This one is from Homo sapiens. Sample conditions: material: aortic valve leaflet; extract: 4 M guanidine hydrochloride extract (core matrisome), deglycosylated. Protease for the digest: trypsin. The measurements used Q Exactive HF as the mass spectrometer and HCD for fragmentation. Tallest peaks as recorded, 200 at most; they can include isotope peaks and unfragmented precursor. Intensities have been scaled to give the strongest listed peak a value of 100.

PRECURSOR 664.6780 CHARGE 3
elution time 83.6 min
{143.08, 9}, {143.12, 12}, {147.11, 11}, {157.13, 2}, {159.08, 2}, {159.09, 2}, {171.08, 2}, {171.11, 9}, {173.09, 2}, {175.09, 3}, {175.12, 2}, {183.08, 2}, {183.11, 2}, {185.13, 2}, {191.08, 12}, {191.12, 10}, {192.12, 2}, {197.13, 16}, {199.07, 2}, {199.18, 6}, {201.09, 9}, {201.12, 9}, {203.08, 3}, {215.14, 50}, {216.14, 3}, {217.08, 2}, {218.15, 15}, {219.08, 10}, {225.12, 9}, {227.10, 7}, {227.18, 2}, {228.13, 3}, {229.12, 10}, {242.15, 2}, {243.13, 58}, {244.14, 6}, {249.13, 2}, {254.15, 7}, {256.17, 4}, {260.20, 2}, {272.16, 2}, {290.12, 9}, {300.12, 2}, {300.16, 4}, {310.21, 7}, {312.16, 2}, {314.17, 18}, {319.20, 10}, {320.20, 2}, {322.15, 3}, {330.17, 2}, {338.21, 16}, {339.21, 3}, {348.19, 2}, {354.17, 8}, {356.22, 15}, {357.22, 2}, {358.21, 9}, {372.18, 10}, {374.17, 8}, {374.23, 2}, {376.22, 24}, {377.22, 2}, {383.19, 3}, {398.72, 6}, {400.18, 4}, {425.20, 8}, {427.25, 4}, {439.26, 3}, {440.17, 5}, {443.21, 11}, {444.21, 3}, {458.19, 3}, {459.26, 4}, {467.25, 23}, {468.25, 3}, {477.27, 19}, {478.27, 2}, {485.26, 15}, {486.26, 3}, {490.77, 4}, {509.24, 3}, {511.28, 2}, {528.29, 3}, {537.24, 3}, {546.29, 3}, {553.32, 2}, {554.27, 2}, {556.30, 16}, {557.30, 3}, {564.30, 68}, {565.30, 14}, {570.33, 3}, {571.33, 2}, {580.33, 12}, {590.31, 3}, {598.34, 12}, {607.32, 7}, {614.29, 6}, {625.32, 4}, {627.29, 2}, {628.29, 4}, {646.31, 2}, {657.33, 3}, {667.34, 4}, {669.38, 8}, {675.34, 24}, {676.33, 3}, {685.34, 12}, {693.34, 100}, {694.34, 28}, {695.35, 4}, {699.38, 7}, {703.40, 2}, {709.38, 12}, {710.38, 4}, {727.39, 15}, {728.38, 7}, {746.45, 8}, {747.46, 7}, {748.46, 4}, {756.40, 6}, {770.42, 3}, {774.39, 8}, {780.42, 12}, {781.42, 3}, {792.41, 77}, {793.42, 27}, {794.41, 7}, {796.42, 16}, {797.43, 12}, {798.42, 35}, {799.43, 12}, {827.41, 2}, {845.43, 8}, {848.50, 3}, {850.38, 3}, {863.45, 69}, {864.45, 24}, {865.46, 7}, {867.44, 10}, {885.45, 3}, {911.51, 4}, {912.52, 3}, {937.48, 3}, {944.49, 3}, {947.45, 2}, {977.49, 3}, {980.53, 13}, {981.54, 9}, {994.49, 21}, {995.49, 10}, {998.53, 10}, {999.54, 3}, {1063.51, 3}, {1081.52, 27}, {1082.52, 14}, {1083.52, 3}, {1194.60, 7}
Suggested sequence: ELLELEALSMAVESTGTAK
Confidence in the match: 99%
Formula: C85H146N20O32S | Explained intensity: 77% | Bonds covered: 17 of 18 | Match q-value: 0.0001 | Protein match: Major vault protein (MVP, Q14764) | Protein positions: 705-723 | Stretches of unproven order: E1-L2
Interpreted peaks: 693.34 y7, 792.41 y8, 863.45 y9, 564.30 y6, 243.13 b2, 215.14 a2, 798.42 b7, 694.34 y7 isotope, 1081.52 y11, 793.42 y8 isotope, 376.22 y4, 864.45 y9 isotope, 675.34 y7-H2O, 467.25 b4-H2O, 994.49 y10, 477.27 y5, 314.17 internal LEA, 338.21 b3-H2O, 727.39 b6, 356.22 b3, 485.26 b4, 218.15 y2, 1082.52 y11 isotope, 565.30 y6 isotope, 980.53 b9-H2O, 191.08 internal SM-CO, 580.33 b5-H2O, 709.38 b6-H2O, 143.12 internal AV-CO, 799.43 b7 isotope, 780.42 b7-H2O, 598.34 b5, 147.11 y1, 319.20 y3, 229.12 internal VE, 372.18 internal ELE, 998.53 b9, 219.08 internal SM, 995.49 y10 isotope, 201.09 internal EA, 201.12 y2-NH3, 290.12 internal SMA, 225.12 b2-H2O, 171.11 internal AV, 981.54 b9-H2O isotope, 358.21 y4-H2O, 845.43 y9-H2O, 774.39 y8-H2O, 354.17 internal ELE-H2O, 1194.60 y12, 254.15 internal ALS-H2O, 865.46 y9 2nd isotope, 794.41 y8 2nd isotope, 199.18 internal LL-CO, 244.14 b2 isotope, 695.35 y7 2nd isotope, 459.26 y5-H2O, 911.51 b8, 300.16 internal AVE, 427.25 internal LEAL, 710.38 b6-H2O isotope, 1063.51 y11-H2O, 1083.52 y11 2nd isotope, 203.08 internal MA, 546.29 y6-H2O, 468.25 b4-H2O isotope, 912.52 b8 isotope, 175.09 internal MA-CO, 486.26 b4 isotope, 781.42 b7-H2O isotope, 999.54 b9 isotope, 770.42 a7, 216.14 a2 isotope, 339.21 b3-H2O isotope, 272.16 internal ALS, 478.27 y5 isotope, 377.22 y4 isotope, 159.08 internal TG, 185.13 internal AL, 320.20 y3 isotope, 227.18 internal LL, 157.13 internal AL-CO, 199.07 internal ES-H2O, 217.08 internal ES, 183.08 internal EA-H2O, 173.09 internal TA